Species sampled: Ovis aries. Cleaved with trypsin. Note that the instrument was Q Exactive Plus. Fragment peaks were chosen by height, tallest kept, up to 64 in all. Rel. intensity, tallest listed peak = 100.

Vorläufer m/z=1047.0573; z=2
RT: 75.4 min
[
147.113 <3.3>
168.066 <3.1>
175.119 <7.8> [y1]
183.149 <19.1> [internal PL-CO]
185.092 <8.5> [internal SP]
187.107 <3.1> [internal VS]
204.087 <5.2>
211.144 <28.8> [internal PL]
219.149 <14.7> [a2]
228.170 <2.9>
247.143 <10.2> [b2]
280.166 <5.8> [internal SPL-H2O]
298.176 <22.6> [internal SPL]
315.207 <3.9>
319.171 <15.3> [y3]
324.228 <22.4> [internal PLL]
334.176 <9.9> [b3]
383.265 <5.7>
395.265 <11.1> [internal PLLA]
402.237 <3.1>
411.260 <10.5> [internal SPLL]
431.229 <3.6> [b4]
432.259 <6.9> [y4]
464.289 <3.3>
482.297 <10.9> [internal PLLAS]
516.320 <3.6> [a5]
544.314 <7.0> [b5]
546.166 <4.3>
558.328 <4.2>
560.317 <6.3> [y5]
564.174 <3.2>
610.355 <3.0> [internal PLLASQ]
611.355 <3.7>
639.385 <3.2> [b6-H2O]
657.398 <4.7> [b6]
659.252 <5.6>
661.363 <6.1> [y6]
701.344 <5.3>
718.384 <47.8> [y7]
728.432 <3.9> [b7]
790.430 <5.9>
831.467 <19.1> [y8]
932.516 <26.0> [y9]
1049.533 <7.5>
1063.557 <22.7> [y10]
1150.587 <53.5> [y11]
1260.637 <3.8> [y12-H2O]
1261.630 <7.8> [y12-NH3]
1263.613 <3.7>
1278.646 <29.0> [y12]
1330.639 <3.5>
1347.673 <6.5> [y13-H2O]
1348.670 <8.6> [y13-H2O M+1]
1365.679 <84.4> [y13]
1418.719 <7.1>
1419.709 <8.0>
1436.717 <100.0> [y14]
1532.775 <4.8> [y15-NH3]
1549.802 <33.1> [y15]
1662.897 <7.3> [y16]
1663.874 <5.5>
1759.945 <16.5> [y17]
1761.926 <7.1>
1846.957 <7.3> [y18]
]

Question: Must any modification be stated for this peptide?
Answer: No modification to report.

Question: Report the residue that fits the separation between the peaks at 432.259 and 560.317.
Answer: Difference 128.058, in line with glutamine (Q) (residue mass 128.059).

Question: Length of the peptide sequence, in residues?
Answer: Number of residues: 20.

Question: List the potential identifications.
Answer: FVSPLLASQSMTIGTQIGSR - firm, 99%

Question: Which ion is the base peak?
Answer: m/z 1436.717: y14, the last 14 residues (ASQSMTIGTQIGSR), charge 1+.

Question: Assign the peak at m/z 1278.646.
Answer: Ion: y12. m/z: 1278.646. Corresponds to the last 12 residues (QSMTIGTQIGSR), charge 1+.

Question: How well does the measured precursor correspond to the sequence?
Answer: Taking 1047.0566 as the calculated m/z, the error equals +0.7 ppm.